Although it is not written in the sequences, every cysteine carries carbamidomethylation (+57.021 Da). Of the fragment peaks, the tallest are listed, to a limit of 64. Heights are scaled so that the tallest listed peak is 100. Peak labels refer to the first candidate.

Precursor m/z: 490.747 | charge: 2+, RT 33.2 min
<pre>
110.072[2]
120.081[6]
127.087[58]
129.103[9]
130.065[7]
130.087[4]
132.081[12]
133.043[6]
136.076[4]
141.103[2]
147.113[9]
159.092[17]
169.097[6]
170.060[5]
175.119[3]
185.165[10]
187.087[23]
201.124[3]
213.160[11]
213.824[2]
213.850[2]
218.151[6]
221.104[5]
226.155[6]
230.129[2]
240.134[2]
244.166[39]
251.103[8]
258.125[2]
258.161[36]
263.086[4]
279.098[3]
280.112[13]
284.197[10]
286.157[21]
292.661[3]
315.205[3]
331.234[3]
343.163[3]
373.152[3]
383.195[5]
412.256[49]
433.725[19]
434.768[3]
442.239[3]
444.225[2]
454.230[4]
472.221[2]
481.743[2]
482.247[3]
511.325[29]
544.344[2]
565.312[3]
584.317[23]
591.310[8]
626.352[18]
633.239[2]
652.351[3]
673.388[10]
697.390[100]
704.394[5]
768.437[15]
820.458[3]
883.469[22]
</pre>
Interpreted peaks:
147.113 → y1
218.151 → y2
331.234 → y3
544.344 → y5
673.388 → y6
820.458 → y7
129.103 → y1-H2O
130.087 → y1-NH3
201.124 → y2-NH3
633.239 → b5-NH3
133.043 → a1
280.112 → a2
481.743 → precursor-H2O^2
120.081 → immonium F
Proposed sequence: CFENVLAK (confidence 90%)
Calculated monoisotopic mass: 979.4797 Da | Species: Danio rerio

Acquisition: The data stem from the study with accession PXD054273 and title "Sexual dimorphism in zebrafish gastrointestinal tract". Taxonomy: Danio rerio. Recorded for this sample: material: gastrointestinal tract. Cleavage enzyme: trypsin. Fragmentation by HCD; spectra measured on Q Exactive HF.